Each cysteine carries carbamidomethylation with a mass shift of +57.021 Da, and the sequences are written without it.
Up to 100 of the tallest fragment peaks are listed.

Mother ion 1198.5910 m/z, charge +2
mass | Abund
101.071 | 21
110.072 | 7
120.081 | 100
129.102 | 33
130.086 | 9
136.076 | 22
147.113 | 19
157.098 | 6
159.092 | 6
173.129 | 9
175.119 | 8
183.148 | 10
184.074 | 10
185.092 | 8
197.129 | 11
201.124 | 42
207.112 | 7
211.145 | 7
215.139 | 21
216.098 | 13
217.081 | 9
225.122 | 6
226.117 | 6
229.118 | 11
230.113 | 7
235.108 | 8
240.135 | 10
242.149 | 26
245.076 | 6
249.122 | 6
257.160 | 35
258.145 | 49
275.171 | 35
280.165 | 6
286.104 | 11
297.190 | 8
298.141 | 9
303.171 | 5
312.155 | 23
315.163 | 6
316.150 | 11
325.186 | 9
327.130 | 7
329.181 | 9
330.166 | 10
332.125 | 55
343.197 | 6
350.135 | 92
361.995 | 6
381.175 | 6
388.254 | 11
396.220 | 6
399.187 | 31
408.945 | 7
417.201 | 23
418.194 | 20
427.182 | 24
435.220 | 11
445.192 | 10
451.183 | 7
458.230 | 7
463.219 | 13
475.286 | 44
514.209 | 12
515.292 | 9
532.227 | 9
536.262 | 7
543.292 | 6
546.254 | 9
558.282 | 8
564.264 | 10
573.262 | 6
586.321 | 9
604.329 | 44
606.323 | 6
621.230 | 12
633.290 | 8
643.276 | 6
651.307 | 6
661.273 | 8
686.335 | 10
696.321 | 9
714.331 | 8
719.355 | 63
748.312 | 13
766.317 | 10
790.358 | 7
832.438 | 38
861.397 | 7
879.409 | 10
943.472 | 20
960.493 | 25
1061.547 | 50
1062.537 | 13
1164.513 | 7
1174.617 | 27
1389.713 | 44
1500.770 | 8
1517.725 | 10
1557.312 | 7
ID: FSDLTDSLQSQLTQIDESIQK, probability 0.99
Mods: none
Formula: C102H166N26O40
Theoretical neutral mass: 2395.1755 Da
Mass error: -3.3 ppm
Explained intensity: 72%
Bonds covered: 17 of 20
Observed mass: 2395.167 Da
Residues whose order the peaks leave open: F1-S2, D6-S7, S10-Q11
Peaks accounted for: 120.081 immonium F | 350.135 b3 | 719.355 y6 | 332.125 b3-H2O | 1061.547 y9 | 258.145 y2-NH3 | 604.329 y5 | 475.286 y4 | 1389.713 y12 | 201.124 internal SL | 832.438 y7 | 275.171 y2 | 257.160 y2-H2O | 129.102 y1-H2O | 1174.617 y10 | 242.149 internal LQ | 960.493 y8 | 312.155 internal DLT-H2O | 101.071 immonium Q | 215.139 internal LT | 943.472 y8-NH3 | 147.113 y1 | 463.219 b4 | 216.098 internal QS | 748.312 b7-H2O | 388.254 y3 | 435.220 a4 | 197.129 internal LT-H2O | 316.150 internal SDL | 229.118 internal DL | 879.409 b8 | 445.192 internal DLTD | 564.264 b5 | 766.317 b7 | 330.166 internal DLT | 217.081 internal TD | 325.186 internal QLT-H2O | 586.321 y5-H2O | 329.181 internal SLQ | 173.129 internal SL-CO | 298.141 internal SDL-H2O | 546.254 b5-H2O | 130.086 y1-NH3 | 235.108 b2 | 661.273 b6-H2O | 1500.770 y13-NH3 | 207.112 a2 | 230.113 internal TQ | 861.397 b8-H2O | 343.197 internal QLT | 245.076 internal DE

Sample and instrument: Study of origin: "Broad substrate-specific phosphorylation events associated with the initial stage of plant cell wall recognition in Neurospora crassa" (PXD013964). Organism(s): Neurospora crassa. Sample details: strain: FGSC 2489; genotype: wild type; medium: Vogel's salts, pre-grown on 2% sucrose; treatment: glucomannodextrins; dose: 2 mM; time: 2 minute. Protein digestion was performed with trypsin. The experiment used Q Exactive as its mass spectrometer.